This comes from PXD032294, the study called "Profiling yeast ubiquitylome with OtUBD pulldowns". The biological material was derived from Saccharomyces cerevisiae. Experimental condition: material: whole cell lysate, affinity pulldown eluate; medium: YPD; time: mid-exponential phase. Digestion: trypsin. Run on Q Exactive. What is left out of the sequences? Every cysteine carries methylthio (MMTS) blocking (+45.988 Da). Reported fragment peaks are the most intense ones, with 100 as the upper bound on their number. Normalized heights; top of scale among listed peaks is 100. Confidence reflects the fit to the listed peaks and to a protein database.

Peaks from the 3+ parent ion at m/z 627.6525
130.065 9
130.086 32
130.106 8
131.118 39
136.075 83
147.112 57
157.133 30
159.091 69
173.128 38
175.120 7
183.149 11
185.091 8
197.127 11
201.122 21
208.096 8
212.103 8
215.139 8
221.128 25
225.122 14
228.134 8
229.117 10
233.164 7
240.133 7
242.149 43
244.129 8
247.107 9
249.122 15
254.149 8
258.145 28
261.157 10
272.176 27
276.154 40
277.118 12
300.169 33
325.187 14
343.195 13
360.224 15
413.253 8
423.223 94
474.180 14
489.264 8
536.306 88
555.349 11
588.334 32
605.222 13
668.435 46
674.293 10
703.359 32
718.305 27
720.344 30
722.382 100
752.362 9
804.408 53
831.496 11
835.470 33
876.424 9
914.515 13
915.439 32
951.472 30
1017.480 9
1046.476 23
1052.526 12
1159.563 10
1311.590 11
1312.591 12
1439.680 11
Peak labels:
147.112 → y1 +K
276.154 → y2 +E
423.223 → y3 +F
536.306 → y4 +I
722.382 → y5 +W
835.470 → y6 +L
1311.590 → y10
1439.680 → y11 +K
720.344 → y11^2
242.149 → b2 +IQ
343.195 → b3 +T
915.439 → b8
1046.476 → b9 +M
1159.563 → b10 +L
130.086 → y1-17
258.145 → y2-18
225.122 → b2-17
325.187 → b3-18
173.128 → int TV-28
201.122 → int TV
233.164 → int IF-28
244.129 → int KD
249.122 → int FE-28
261.157 → int IF
272.176 → int LW-28
277.118 → int FE
300.169 → int LW
413.253 → int LWI
474.180 → int KDDD
159.091 → Imm-W
1312.591 → y10 13C
Sequence: IQTVKDDDMLWIFEK - 99%
Modifications: none; Molecular formula: C86H133N19O26S; Calculated monoisotopic mass: 1879.9390 Da; Error: -1.8 ppm; Backbone bonds with an ion: 11 of 14; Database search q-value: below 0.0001; Organism: Saccharomyces cerevisiae; Order taken from the database: I1-Q2